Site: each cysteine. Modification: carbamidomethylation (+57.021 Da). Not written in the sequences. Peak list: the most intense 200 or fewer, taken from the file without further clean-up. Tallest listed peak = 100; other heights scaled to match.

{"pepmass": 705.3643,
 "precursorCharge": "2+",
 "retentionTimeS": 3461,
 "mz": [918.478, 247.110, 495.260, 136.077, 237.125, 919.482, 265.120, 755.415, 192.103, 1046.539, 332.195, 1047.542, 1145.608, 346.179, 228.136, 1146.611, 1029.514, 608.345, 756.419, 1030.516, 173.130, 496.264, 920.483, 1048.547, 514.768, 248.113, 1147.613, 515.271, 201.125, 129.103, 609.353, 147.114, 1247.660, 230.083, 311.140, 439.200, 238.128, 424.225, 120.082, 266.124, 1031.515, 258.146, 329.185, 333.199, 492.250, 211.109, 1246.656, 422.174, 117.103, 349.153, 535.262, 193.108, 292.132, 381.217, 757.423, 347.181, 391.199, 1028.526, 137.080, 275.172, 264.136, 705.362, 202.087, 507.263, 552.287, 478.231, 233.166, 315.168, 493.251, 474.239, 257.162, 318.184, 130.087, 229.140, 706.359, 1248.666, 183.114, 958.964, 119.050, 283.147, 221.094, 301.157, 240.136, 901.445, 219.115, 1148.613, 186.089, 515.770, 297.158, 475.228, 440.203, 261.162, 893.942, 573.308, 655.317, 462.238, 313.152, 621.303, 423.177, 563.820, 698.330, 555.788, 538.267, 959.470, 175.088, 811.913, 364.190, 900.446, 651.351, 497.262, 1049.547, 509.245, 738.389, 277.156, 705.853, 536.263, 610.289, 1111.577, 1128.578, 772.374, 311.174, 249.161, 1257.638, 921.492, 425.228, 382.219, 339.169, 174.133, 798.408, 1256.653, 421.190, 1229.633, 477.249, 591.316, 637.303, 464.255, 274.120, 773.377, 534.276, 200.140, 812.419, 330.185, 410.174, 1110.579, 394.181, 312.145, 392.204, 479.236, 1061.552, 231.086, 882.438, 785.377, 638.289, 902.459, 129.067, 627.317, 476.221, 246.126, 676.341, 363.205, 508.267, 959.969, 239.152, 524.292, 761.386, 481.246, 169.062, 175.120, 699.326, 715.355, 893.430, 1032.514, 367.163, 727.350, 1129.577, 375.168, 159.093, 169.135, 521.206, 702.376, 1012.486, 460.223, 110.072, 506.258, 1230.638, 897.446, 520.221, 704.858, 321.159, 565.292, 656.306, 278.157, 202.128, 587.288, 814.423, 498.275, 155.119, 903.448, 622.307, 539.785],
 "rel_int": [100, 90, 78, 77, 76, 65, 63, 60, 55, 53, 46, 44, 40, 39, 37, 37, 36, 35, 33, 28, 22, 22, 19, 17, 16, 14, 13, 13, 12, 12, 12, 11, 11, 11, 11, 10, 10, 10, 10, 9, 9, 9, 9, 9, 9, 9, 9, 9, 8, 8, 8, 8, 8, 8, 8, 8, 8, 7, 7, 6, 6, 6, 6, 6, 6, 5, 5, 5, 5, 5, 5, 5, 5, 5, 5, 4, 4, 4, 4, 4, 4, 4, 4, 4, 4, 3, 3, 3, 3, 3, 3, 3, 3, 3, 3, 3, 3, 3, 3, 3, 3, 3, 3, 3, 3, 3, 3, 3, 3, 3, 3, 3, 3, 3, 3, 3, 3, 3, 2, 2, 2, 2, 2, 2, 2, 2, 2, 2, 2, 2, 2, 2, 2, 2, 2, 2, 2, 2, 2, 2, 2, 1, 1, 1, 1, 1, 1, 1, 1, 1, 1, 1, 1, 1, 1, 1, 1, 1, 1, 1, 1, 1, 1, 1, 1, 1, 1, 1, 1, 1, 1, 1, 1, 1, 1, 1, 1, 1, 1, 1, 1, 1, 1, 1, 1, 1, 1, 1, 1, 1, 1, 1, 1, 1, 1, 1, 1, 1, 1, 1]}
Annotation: 120.082 (F immonium), 129.103 (y_1-H2O), 130.087 (y_1-NH3), 136.077 (Y immonium), 137.080 (Y immonium 13C), 147.114 (y_1), 173.130 (int TV-CO), 174.133 (int TV-CO 13C), 183.114 (int TV-H2O), 186.089 (int GQ), 200.140 (int VQ-CO), 201.125 (int TV), 202.128 (int TV 13C), 221.094 (int YG), 228.136 (int VQ), 229.140 (int VQ 13C), 233.166 (int FI-CO), 237.125 (a_2), 238.128 (a_2 13C), 247.110 (b_2-H2O), 248.113 (b_2-H2O 13C), 249.161 (int IY-CO), 257.162 (y_2-H2O), 258.146 (y_2-NH3), 261.162 (int FI), 264.136 (int QY-CO), 265.120 (b_2), 266.124 (b_2 13C), 275.172 (y_2), 277.156 (int IY), 278.157 (int IY 13C), 283.147 (int YF-CO), 292.132 (int QY), 311.140 (int YF), 311.174 (int TVQ-H2O), 312.145 (int YF 13C), 315.168 (y_3-NH3), 329.185 (int TVQ), 330.185 (int TVQ 13C), 332.195 (y_3), 333.199 (y_3 13C), 346.179 (b_3-H2O), 347.181 (b_3-H2O 13C), 349.153 (int YGQ), 364.190 (b_3), 391.199 (int VQY), 392.204 (int VQY 13C), 424.225 (int YFI), 425.228 (int YFI 13C), 439.200 (int QYF), 440.203 (int QYF 13C), 462.238 (int IYGQ), 464.255 (a_4), 474.239 (b_4-H2O), 477.249 (y_4-H2O), 478.231 (y_4-NH3), 479.236 (y_4-NH3 13C), 481.246 (int FIYG), 492.250 (b_4), 493.251 (b_4 13C), 495.260 (y_4), 496.264 (y_4 13C), 538.267 (int VQYF), 552.287 (int QYFI), 573.308 (y_9++), 587.288 (int YFIY), 591.316 (y_5-NH3), 608.345 (y_5), 609.353 (y_5 13C), 627.317 (a_5), 637.303 (b_5-H2O), 638.289 (b_5-NH3), 655.317 (b_5), 705.362 (parent++), 738.389 (y_6-NH3), 755.415 (y_6), 756.419 (y_6 13C), 757.423 (y_6 13C2), 901.445 (y_7-NH3), 918.478 (y_7), 919.482 (y_7 13C), 920.483 (y_7 13C2), 921.492 (y_7 13C3), 1029.514 (y_8-NH3), 1030.516 (y_8-NH3 13C), 1031.515 (y_8-NH3 13C2), 1032.514 (y_8-NH3 13C3), 1046.539 (y_8), 1047.542 (y_8 13C), 1048.547 (y_8 13C2), 1049.547 (y_8 13C3), 1128.578 (y_9-NH3), 1129.577 (y_9-NH3 13C), 1145.608 (y_9), 1146.611 (y_9 13C), 1147.613 (y_9 13C2), 1148.613 (y_9 13C3), 1229.633 (y_10-NH3), 1230.638 (y_10-NH3 13C), 1246.656 (y_10), 1247.660 (y_10 13C), 1248.666 (y_10 13C2)
Potential peptides:
#1 YTVQYFIYGQK - 0.99
Mods: none; Monoisotopic mass: 1408.7027 Da; Mass error: +8.0 ppm; Backbone bonds with an ion: 10 of 10; From protein: Interleukin-20 receptor subunit alpha (IL20RA, Q9UHF4); Residues: 69-79; Taxon: Homo sapiens; Neutral mass: 1408.714 Da; Order not shown by the fragments: none

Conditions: The sample was taken from Homo sapiens. Ion dissociation was performed by HCD.